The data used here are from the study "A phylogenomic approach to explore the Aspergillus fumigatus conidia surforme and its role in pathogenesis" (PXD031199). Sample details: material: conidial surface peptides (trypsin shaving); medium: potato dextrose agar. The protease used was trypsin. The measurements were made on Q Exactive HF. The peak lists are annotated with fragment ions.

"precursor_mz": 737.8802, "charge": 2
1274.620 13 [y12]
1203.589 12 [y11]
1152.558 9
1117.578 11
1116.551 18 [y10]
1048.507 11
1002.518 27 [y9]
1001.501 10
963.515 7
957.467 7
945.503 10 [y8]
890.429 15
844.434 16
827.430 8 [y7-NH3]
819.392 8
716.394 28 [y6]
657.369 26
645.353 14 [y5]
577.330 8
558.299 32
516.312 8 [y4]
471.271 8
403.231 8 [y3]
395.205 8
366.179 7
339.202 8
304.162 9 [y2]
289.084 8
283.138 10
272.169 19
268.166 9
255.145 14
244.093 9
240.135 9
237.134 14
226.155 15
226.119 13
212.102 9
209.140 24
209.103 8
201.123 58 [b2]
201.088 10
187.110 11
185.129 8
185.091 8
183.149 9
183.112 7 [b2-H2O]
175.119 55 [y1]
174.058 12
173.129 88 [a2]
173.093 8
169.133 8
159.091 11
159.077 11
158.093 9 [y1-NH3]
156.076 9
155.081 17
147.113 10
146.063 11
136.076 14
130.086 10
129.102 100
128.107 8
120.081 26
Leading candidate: SIASNGTQAELVER
Match confidence: very high
Mods: none; Formula: C60H103N19O24; Observed mass: 1473.746 Da; Stretches of unproven order: S1-I2, T7-Q8